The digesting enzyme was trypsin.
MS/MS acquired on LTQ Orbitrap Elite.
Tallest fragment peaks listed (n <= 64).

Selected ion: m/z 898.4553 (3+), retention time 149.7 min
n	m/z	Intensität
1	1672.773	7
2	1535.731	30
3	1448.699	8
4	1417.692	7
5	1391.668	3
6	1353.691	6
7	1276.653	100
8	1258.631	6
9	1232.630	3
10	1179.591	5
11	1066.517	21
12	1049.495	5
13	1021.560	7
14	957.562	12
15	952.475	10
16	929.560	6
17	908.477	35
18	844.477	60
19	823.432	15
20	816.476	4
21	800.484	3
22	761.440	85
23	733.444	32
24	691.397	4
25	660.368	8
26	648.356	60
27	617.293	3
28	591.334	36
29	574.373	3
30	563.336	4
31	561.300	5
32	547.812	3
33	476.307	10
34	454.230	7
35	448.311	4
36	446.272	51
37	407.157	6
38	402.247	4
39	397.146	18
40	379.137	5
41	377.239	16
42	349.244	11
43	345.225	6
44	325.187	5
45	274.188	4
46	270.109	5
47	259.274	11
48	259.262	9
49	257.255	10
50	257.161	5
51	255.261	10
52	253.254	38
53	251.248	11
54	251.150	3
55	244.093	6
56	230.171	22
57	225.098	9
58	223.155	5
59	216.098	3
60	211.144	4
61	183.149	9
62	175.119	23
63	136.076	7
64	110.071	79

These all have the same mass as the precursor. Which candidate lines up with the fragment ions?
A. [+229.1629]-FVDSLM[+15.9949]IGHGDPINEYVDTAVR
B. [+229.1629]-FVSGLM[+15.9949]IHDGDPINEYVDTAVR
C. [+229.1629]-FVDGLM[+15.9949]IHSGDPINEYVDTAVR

C, sequence [+229.1629]-FVDGLM[+15.9949]IHSGDPINEYVDTAVR. Ion types: b and y; matched: 17 for A, 18 for B and 21 for C.

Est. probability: 99%
Ion assignments: 110.071 (imm H), 136.076 (imm Y), 175.119 (y1), 183.149 (int PI-CO), 211.144 (int PI), 216.098 (int NE-CO), 223.155 (int IH-CO), 225.098 (int HS), 230.171 (tag ion), 244.093 (int NE), 251.150 (int IH), 257.161 (y2-NH3), 270.109 (int GDP), 274.188 (y2), 325.187 (int PIN), 345.225 (y3), 349.244 (a1), 377.239 (b1), 397.146 (int HSGD), 407.157 (int NEY), 446.272 (y4), 448.311 (a2), 454.230 (int PINE), 476.307 (b2), 561.300 (y5), 563.336 (a3), 591.334 (b3), 617.293 (int PINEY), 648.356 (b4), 660.368 (y6), 733.444 (a5), 761.440 (b5), 823.432 (y7), 844.477 (b6-CH4SO), 908.477 (b6), 952.475 (y8), 957.562 (b7-CH4SO), 1021.560 (b7), 1049.495 (y9-NH3), 1066.517 (y9), 1179.591 (y10), 1258.631 (y11-H2O), 1276.653 (y11), 1353.691 (b11-CH4SO), 1417.692 (b11), 1448.699 (y13), 1535.731 (y14)